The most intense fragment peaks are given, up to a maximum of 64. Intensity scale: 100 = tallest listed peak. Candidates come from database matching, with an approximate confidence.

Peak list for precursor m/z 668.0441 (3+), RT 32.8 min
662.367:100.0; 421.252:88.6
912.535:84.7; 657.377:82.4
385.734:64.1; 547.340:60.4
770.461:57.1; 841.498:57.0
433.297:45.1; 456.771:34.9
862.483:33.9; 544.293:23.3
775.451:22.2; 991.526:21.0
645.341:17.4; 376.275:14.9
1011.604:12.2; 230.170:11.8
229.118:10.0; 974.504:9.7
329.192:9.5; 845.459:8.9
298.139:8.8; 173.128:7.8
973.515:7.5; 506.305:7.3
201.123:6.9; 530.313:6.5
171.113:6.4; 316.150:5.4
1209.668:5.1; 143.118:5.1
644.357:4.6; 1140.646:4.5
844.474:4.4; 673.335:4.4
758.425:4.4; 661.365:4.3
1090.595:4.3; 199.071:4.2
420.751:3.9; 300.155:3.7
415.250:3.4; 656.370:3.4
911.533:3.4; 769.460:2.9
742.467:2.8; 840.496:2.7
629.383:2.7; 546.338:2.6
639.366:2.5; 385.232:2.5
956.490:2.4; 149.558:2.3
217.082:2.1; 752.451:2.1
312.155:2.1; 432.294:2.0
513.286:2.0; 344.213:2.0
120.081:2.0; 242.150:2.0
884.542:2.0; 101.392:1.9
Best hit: [TMT6plex]-NAELLAAVESLDNGK[TMT6plex]
Assignment confidence: very strong
Molecular formula: C81[13C]8H150N20[15N]2O29
Monoisotopic mass: 2001.1148 Da
Precursor mass error: -2.2 ppm
Bonds covered: 14 of 14
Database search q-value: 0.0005
Protein: aldehyde dehydrogenase (NAD(+)) (CTHT_0006570, G0RYG1)
Organism: Chaetomium thermophilum
Measured neutral mass: 2001.110 Da
Residues the ladder does not order: none
Assigned peaks:
y1 376.275
y2 433.297
y3 547.340
y4 662.367
y5 775.451
y6 862.483
y7 991.526
y8 1090.595
b1 344.213
b2 415.250
b3 544.293
b4 657.377
b5 770.461
b6 841.498
b7 912.535
b8 1011.604
b9 1140.646
y3-NH3 530.313
y4-H2O 644.357
y4-NH3 645.341
y5-NH3 758.425
y6-H2O 844.474
y6-NH3 845.459
y7-H2O 973.515
y7-NH3 974.504
b4-H2O 639.366
b5-H2O 752.451
b10-H2O 1209.668
a4 629.383
a5 742.467
a7 884.542
internal-AV-CO 143.118
internal-AV 171.113
internal-SL-CO 173.128
internal-ES-H2O 199.071
internal-SL 201.123
internal-ES 217.082
internal-VE 229.118
internal-AAV 242.150
internal-VES-H2O 298.139
internal-AVE 300.155
internal-VES 316.150
intact tag 230.170

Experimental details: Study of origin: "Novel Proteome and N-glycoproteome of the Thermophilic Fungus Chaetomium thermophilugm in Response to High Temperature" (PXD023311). Material from Thermochaetoides thermophila was analysed. The proteins were cleaved with trypsin. Fragment spectra were generated by HCD and measured on Q Exactive Plus.